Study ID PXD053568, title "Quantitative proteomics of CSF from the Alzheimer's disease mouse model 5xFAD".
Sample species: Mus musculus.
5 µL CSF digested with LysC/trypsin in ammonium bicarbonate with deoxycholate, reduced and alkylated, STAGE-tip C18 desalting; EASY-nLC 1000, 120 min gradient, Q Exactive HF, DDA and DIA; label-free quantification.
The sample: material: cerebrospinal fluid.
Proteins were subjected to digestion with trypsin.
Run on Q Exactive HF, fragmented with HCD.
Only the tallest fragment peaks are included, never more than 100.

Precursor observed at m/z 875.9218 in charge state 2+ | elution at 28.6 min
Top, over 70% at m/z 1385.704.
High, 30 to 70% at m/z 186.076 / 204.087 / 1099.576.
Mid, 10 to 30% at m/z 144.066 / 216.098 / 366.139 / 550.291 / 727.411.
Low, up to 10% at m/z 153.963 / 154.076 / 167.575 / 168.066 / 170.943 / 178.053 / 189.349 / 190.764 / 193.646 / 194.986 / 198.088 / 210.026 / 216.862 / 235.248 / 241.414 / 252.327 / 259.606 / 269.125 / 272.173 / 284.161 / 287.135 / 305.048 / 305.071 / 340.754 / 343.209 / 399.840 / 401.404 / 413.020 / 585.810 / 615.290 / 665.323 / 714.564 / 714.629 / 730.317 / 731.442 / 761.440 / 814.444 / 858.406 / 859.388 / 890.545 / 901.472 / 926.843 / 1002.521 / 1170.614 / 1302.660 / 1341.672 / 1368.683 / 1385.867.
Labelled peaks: y2 at 272.17, y3 at 343.21, y7 at 727.41, y8 at 814.44, y9 at 901.47, y10 at 1002.52, y11 at 1099.58, y11^2 at 550.29, y12 at 1170.61, y12^2 at 585.81, b2 at 216.10, b3 at 287.14, b2-H2O at 198.09, b3-H2O at 269.13, oxonium HexNAc fragment at 144.07, oxonium HexNAc-2H2O at 168.07, oxonium HexNAc-H2O at 186.08, oxonium HexNAc at 204.09, oxonium HexHexNAc at 366.14, Y0 at 1385.70, PSV internal at 284.16
Candidate sequences:
- NTAPTSSPSVTAPR with O-linked sugar of composition HexNAc1Hex1 (+365.132 Da) (unlocalised) (90%)
Precursor neutral mass: 1749.829 Da